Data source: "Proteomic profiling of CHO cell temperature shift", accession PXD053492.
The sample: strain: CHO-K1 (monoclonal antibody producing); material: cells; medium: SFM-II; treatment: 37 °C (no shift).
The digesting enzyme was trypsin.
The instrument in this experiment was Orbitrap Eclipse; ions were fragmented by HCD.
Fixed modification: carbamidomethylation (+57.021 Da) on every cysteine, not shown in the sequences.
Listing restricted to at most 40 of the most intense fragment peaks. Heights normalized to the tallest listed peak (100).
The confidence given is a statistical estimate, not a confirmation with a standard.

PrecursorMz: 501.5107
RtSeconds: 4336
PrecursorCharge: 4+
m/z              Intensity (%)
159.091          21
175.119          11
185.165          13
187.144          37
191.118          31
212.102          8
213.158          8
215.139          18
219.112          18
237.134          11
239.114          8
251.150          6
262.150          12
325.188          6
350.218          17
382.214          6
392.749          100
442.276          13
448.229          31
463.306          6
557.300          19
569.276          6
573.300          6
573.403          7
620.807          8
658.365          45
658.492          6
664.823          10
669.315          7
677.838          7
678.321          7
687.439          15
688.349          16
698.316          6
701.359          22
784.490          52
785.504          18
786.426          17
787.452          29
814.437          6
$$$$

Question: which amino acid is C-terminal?
R, that is, arginine.

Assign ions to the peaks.
y5+: 658.37
y3+: 448.23
imm. W: 159.09
b3+: 350.22
y6+: 786.43
a2+: 185.17
y2+: 262.15
y1+: 175.12
b11-NH3++: 664.82
b2+: 213.16
y10++: 620.81
y11-NH3++: 669.32
y11++: 677.84
b5++: 325.19
b4+: 463.31
b6++: 382.21

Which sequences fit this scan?
LVHLWNSETHQPLWSR
Est. probability: 0.99

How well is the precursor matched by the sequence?
The calculated m/z is 501.5116, so the error is -1.8 ppm.

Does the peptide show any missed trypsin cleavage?
None.

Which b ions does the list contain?
b2, b3, b4, b5 and b6.

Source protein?
Echinoderm microtubule-associated protein-like 1-like protein (H671_21466, A0A061HV56), residues 576 to 591; number of other genes with the same peptide: 3.